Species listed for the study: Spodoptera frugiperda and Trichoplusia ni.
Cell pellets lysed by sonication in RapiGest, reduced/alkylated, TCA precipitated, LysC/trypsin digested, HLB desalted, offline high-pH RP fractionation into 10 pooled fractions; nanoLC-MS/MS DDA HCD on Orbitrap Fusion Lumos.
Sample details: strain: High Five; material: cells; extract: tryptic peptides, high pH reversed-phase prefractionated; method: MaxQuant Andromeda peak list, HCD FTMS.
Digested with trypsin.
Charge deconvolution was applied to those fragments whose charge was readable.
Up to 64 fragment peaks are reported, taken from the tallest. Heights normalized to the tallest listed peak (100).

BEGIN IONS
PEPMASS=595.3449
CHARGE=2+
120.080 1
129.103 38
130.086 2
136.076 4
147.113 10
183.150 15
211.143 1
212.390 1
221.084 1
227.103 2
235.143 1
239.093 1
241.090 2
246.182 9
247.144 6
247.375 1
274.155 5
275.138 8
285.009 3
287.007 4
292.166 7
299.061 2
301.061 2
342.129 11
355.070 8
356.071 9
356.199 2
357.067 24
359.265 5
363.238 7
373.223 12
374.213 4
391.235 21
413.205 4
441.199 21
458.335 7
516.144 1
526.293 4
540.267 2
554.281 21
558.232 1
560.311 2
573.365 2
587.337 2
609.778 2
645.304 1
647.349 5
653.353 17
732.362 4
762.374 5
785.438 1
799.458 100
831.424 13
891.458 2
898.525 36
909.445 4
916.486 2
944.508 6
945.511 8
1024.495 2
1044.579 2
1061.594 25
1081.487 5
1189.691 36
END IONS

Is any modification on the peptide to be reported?
No modifications to list.

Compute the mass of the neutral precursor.
Result 1188.675 Da; calc: (m/z − 1.00728) × 2.

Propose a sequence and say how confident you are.
KYVPEDVIVK
Match probability: 99%

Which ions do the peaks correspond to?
{"y1": 147.113, "y2": 246.182, "y3": 359.265, "y4": 458.335, "y5": 573.365, "y7": 799.458, "y8": 898.525, "y9": 1061.594, "b2": 292.166, "b3": 391.235, "b6": 732.362, "b7": 831.424, "b8": 944.508, "y1-H2O": 129.103, "y1-NH3": 130.086, "b2-H2O": 274.155, "b2-NH3": 275.138, "b3-H2O": 373.223, "a3": 363.238, "precursor": 1189.691, "int PE": 227.103, "int PED": 342.129, "int VPED": 441.199, "int PEDVI": 554.281, "int PEDVIV": 653.353, "imm(Y)": 136.076}

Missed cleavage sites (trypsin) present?
The number of missed sites is 1: after K1.

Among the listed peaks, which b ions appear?
b2, b3, b6, b7 and b8.